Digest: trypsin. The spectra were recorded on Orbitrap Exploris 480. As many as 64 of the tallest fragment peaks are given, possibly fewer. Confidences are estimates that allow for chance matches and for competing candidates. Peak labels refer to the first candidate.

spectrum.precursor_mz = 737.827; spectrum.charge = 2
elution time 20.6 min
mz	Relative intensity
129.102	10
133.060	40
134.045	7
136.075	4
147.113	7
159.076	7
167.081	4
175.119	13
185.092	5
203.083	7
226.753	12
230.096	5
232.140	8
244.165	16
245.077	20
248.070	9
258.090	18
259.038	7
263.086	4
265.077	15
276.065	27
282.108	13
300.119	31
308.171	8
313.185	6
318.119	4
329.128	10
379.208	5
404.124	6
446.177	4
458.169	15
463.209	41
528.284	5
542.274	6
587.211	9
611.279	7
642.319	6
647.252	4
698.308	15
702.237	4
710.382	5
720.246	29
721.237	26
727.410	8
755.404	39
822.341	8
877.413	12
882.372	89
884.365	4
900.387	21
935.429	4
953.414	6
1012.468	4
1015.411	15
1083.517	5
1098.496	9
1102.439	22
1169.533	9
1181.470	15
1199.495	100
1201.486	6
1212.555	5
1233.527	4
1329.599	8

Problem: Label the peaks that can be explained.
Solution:
- 134.045: y1+
- 245.077: y2-H2O+
- 263.086: y2+
- 329.128: int PC[+57.0215]A
- 458.169: int PC[+57.0215]AE
- 528.284: b5+
- 542.274: b10++
- 587.211: int PC[+57.0215]AEE
- 642.319: b6+
- 702.237: y6-H2O+
- 720.246: y6+
- 727.410: a7+
- 755.404: b7+
- 1012.468: b9+
- 1083.517: b10+
- 1199.495: y11-H2O+
- 1212.555: b11+

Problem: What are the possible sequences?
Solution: KENGVNIPC[+57.0215]AEED
Confidence: very high, 99%
Lower-ranked matches: none found

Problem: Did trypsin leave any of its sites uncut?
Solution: Number missed: 1, directly after K1.

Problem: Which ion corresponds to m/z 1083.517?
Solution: The ion b10+ gives the peak at m/z 1083.517; it corresponds to the first 10 residues (KENGVNIPCA), charge 1+.